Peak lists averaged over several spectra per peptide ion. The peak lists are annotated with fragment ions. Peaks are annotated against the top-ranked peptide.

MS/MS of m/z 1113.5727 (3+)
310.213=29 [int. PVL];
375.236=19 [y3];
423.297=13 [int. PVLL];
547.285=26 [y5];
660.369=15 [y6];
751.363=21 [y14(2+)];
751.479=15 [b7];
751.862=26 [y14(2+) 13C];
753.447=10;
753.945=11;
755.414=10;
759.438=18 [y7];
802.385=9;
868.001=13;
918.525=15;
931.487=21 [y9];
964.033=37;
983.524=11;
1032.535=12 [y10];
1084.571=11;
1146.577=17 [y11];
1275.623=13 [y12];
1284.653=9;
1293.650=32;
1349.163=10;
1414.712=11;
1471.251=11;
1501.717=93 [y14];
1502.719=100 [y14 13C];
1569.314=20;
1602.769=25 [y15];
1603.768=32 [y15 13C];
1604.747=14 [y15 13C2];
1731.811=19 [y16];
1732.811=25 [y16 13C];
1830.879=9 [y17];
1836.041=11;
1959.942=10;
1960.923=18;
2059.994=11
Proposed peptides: {"AKPVLLEPIM(+15.99)KVE(+43.99)VETPEENTGDVIGDLSR": 0.80, "AKPVLLE(+43.99)PIM(+15.99)KVEVETPEENTGDVIGDLSR": 0.05}

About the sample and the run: The analysed material came from Escherichia coli. These are HCD spectra.